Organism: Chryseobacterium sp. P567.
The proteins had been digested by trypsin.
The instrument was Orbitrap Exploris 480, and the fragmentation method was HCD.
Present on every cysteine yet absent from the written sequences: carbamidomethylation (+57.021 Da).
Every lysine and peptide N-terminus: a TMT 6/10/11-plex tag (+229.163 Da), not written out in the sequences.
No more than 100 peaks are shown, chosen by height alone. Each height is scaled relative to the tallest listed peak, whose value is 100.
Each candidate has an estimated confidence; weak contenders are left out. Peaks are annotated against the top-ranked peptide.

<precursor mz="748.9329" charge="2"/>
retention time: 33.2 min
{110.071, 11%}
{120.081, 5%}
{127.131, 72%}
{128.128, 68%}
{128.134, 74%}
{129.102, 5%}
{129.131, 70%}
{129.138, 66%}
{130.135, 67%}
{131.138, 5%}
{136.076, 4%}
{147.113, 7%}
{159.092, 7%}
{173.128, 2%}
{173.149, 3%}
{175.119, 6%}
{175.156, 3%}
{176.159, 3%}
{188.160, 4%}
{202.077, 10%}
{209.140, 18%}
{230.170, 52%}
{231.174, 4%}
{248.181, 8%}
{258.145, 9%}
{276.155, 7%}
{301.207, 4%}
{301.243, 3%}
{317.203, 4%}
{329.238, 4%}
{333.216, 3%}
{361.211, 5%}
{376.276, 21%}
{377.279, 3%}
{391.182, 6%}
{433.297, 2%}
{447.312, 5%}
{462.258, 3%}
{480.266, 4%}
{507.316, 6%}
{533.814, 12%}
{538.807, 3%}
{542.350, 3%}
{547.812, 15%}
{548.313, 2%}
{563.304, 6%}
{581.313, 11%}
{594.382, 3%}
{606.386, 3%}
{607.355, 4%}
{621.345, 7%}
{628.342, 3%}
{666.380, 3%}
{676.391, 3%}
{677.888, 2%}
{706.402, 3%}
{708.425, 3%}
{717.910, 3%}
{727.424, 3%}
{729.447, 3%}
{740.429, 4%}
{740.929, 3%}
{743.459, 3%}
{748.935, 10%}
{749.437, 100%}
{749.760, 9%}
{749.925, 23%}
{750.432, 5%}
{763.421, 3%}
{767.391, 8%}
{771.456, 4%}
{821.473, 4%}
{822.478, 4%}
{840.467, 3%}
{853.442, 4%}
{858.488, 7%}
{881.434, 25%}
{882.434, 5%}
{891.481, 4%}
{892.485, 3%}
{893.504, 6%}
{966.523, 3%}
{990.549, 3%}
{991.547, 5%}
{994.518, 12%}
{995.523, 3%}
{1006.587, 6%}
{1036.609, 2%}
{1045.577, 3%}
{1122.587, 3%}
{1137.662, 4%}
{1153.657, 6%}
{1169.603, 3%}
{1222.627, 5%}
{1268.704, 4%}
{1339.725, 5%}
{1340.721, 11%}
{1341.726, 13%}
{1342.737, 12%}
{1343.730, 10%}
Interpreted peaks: 376.276 y1, 507.316 y2, 606.386 y3, 821.473 y5, 361.211 b1, 462.258 b2, 563.304 b3, 676.391 b4, 763.421 b5, 891.481 b6, 990.549 b7, 333.216 a1, 748.935 parent++, 230.170 cleaved tag, 127.131 reporter, 128.128 reporter, 128.134 reporter, 129.131 reporter, 129.138 reporter, 130.135 reporter, 131.138 reporter, 231.174 cleaved tag 13C, 377.279 y1 13C, 822.478 y5 13C, 892.485 b6 13C
Call: MTTLSQVMK
P(correct): 90%
Also possible: -
Modified residues: only the fixed ones
Chemical formula: C59[13C]8H119N13[15N]2O18S2
Calculated monoisotopic mass: 1495.8508 Da
Intensity explained: 51%
Bonds covered: 8 of 8
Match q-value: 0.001
Neutral mass: 1495.851 Da